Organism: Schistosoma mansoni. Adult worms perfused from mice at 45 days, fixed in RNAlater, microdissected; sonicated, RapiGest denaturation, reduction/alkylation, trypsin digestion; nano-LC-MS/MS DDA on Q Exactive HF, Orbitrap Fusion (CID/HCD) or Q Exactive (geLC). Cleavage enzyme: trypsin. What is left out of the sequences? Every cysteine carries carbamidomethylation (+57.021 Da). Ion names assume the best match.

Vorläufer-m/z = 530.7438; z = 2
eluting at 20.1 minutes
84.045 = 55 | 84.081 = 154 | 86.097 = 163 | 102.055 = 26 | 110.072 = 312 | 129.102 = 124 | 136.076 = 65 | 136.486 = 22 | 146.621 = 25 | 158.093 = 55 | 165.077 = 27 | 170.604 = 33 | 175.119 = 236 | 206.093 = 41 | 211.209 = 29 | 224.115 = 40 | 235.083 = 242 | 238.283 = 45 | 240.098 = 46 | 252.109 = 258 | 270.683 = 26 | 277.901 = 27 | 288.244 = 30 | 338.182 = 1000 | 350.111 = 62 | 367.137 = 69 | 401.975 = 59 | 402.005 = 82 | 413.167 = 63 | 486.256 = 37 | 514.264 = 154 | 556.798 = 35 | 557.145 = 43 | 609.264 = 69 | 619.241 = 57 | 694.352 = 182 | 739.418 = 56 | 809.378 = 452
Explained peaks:
84.045	imm. Q-NH3
86.097	imm. L/I
110.072	imm. H
136.076	imm. Y
158.093	y1-NH3
175.119	y1
224.115	a2
235.083	b2-NH3
252.109	b2
338.182	y2
350.111	b3-NH3
367.137	b3
694.352	y5
809.378	y6
Possible peptides: {"NHDQIDYR": "near certain"}
Theoretical neutral mass: 1059.4734 Da
Precursor mass error: -0.3 ppm
Intensity explained: 71%
From protein: Serine/threonine kinase (A0A3Q0KQ72)
Location: 1392-1399
Organism: Schistosoma mansoni
Residues whose order the peaks leave open: N1-H2, Q4-D6